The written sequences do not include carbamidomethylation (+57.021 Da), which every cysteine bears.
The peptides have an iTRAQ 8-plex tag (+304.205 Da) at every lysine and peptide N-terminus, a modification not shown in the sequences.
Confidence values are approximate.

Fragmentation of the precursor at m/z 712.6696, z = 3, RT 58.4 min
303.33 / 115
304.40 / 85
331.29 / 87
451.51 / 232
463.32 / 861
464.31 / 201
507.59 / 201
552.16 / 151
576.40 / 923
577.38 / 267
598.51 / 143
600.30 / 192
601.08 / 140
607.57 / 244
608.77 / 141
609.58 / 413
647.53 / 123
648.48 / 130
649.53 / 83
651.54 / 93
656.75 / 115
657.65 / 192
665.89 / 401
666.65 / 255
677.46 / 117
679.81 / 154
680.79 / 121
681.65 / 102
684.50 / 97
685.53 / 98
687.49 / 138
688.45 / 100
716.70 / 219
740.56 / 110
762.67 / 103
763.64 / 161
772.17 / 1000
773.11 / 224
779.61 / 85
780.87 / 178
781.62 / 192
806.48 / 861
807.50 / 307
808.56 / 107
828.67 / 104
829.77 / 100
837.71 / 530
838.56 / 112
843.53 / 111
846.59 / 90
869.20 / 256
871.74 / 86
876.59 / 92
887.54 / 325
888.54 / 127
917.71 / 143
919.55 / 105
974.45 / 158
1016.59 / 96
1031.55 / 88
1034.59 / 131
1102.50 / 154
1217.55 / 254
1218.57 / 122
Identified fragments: 303.33: y(2) | 463.32: y(3) | 464.31: y(3) iso1 | 576.40: y(4) | 577.38: y(4) iso1 | 609.58: b(9)++ | 665.89: b(10)++ | 716.70: b(11)++ | 740.56: b(4) | 772.17: b(12)-H2O++ | 780.87: b(12)++ | 806.48: y(6) | 807.50: y(6) iso1 | 828.67: b(13)-H2O++ | 837.71: b(13)++ | 887.54: b(5) | 888.54: b(5) iso1 | 917.71: b(14)++ | 919.55: y(7) | 974.45: b(6) | 1031.55: b(7) | 1034.59: y(8) | 1217.55: b(9) | 1218.57: b(9) iso1
What it could be:
- M[+31.9898]TNGFSGADLTEICQR (prob. 80%)
Observed mass: 2134.987 Da

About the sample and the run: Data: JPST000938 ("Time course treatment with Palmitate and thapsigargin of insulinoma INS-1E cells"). Origin (species): Rattus rattus. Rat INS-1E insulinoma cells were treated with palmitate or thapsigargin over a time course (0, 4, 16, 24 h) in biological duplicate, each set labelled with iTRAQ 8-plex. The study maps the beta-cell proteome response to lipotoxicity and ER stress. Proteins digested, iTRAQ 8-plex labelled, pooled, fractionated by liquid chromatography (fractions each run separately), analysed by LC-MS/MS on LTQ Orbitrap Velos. Protease used: trypsin. Spectra were acquired by CID fragmentation; the instrument was LTQ Orbitrap Velos. Fragments were measured at unit resolution, so match them within 0.5 m/z.